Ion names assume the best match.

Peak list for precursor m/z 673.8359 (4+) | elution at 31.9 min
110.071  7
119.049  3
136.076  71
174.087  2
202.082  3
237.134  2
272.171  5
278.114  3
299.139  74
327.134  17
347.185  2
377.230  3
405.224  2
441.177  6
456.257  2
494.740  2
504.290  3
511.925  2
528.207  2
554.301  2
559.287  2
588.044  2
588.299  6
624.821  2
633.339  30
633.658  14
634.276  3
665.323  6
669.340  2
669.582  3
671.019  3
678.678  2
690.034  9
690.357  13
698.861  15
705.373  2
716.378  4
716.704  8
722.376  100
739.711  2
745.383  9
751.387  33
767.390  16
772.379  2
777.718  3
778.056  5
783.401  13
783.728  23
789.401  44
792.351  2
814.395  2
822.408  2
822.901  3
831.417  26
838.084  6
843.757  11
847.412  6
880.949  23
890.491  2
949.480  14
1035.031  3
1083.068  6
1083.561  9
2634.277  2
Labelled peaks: 272.171 (y2+ +PR), 456.257 (y4+ +PS), 554.301 (y10++), 633.339 (y12++ +GT), 698.861 (y13++ +M), 767.390 (y14++ +H), 511.925 (y14+++), 831.417 (y15++ +Q), 880.949 (y16++ +V), 949.480 (y17++ +H), 671.019 (y18+++ +L), 1083.068 (y20++ +PG), 722.376 (y20+++), 751.387 (y21+++ +S), 789.401 (y22+++ +N), 843.757 (y23+++ +Y), 327.134 (b2+ +YY), 441.177 (b3+ +N), 528.207 (b4+ +S), 624.821 (y12-NH3++), 822.408 (y15-H2O++), 822.901 (y15-NH3++), 299.139 (a2+), 669.340 (precursor-H2O++++), 669.582 (precursor-NH3++++), 174.087 (NS-CO internal), 202.082 (NS internal), 237.134 (HV internal), 278.114 (YN internal), 405.224 (PGLH internal), 504.290 (PGLHV internal), 110.071 (immonium H), 136.076 (immonium Y), 1083.561 (y20++ isotope)
Call: YYNSPGLHVQHMGTSHGITRPSPR
P(correct): 0.99
Molecular formula: C117H178N38O34S; Theoretical neutral mass: 2691.3088 Da; Mass error: +2.1 ppm; Matched intensity: 77%; Bonds covered: 14 of 23; Protein: Coiled-coil domain-containing protein 6 (CCDC6, Q16204); Location: 392-415; Organism: Homo sapiens; Precursor neutral mass: 2691.314 Da; Residues whose order the peaks leave open: P5-G6, G13-T14, S15-R20, P21-S22, P23-R24

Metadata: Organism(s): Homo sapiens. Fragmentation technique: HCD.